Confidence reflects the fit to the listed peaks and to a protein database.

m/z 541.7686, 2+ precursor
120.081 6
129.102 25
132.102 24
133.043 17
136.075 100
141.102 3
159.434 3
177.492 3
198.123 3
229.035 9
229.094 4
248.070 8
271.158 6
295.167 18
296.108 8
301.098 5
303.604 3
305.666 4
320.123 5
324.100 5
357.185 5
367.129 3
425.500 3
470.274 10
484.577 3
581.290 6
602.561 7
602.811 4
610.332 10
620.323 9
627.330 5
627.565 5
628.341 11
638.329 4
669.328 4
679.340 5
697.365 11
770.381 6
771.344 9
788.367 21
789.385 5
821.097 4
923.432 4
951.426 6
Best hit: KNNLASC[Carbamidomethyl]YL
Confidence: high
Calculated monoisotopic mass: 1081.5226 Da
Precursor mass error: +0.0 ppm
Bond coverage: 6 of 8
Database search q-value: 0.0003
Stretches of unproven order: K1-N3
Labelled peaks:
  132.102 y1
  133.043 immonium C(cam)
  136.075 immonium Y
  229.094 int NN
  248.070 int SC[Carbamidomethyl]
  271.158 b5 2+
  295.167 y2
  296.108 int C[Carbamidomethyl]Y-CO
  305.666 b6-H2O 2+
  324.100 int C[Carbamidomethyl]Y
  357.185 b3
  470.274 b4
  610.332 b6-H2O
  628.341 b6
  771.344 b7-NH3
  788.367 b7
  951.426 b8

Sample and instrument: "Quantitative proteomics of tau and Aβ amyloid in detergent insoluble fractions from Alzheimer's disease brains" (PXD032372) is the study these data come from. organism=Homo sapiens. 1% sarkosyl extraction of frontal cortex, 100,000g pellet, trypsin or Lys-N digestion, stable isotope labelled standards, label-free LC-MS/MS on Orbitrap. Conditions of this sample: material: frontal cortex; clinical group: Alzheimer's disease. The digesting enzyme was Lys-N. Fragmentation: HCD; instrument: Orbitrap Eclipse.